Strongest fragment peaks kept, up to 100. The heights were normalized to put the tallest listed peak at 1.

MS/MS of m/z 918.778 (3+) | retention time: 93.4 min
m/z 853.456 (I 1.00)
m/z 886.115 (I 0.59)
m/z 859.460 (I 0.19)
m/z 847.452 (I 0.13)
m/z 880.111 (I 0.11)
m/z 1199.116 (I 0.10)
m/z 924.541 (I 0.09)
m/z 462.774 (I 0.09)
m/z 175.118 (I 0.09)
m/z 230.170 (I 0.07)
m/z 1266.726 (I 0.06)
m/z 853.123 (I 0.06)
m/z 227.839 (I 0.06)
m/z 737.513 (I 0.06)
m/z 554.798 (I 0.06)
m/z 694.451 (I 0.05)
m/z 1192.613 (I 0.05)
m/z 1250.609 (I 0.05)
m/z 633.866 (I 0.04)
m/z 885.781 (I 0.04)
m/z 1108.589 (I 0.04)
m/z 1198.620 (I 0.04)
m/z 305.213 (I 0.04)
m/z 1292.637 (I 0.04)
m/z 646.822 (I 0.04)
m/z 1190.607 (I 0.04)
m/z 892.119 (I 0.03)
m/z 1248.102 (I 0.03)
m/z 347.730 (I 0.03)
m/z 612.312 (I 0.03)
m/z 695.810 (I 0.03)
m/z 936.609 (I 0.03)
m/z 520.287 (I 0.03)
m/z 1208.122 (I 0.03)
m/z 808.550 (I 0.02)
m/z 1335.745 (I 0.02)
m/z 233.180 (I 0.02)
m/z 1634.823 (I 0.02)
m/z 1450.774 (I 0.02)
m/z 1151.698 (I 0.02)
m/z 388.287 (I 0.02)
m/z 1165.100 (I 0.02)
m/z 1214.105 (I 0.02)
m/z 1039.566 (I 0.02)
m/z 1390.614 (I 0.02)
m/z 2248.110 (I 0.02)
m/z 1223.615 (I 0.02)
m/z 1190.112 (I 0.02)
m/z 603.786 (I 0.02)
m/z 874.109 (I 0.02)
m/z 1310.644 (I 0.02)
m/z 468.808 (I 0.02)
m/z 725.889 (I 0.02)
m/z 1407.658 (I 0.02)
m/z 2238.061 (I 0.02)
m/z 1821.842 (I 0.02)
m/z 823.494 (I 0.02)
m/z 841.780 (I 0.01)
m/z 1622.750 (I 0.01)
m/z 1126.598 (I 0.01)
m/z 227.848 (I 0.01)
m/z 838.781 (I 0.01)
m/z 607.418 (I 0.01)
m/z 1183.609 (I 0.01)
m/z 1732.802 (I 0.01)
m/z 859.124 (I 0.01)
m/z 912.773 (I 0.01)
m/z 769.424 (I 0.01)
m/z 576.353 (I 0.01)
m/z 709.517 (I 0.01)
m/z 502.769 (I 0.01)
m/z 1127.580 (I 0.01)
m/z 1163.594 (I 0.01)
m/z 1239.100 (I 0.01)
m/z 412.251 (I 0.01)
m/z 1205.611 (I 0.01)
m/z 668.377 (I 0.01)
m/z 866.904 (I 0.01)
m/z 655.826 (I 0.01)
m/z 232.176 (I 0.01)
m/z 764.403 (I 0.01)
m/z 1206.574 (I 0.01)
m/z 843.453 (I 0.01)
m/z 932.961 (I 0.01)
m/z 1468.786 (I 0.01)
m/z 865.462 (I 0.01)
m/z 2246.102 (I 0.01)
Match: [TMTpro]-K[TMTpro]AQTNDS[Phospho]DS[Phospho]DTESK[TMTpro]R
Match probability: 99%
Mods: a TMTpro tag on the N-terminus, a TMTpro tag on K1, phosphorylation on S7, phosphorylation on S9 and a TMTpro tag on K14
Monoisotopic mass: 2753.3092 Da
Bonds covered: 12 of 14
Organism: Homo sapiens
Residues whose order the peaks leave open: T4-N5, S7-D8
Peak annotations: 175.118 (y1+), 607.418 (y2+), 694.451 (y3+), 347.730 (y3++), 823.494 (y4+), 412.251 (y4++), 924.541 (y5+), 462.774 (y5++), 1039.566 (y6+), 520.287 (y6++), 1206.574 (y7+), 603.786 (y7++), 737.513 (b1+), 808.550 (b2+), 936.609 (b3+), 468.808 (b3++), 1151.698 (b5+), 576.353 (b5++), 1266.726 (b6+), 633.866 (b6++), 1108.589 (y7-H3PO4+), 554.798 (y7-H3PO4++), 1223.615 (y8-H3PO4+), 612.312 (y8-H3PO4++), 1390.614 (y9-H3PO4+), 695.810 (y9-H3PO4++), 1335.745 (b7-H3PO4+), 668.377 (b7-H3PO4++), 1450.774 (b8-H3PO4+), 725.889 (b8-H3PO4++), 1732.802 (b10-H3PO4+), 866.904 (b10-H3PO4++), 709.517 (a1+), 886.115 (prec-H3PO4+++), 912.773 (prec-H2O+++), 305.213 (tag ion)

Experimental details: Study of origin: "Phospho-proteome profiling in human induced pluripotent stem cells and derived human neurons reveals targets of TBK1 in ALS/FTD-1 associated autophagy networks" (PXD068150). The sample was prepared from Homo sapiens. Recorded for this sample: method: TMTpro 18-plex, Orbitrap HCD MS2. Enzyme used for proteolysis: trypsin. The data were collected using HCD fragmentation.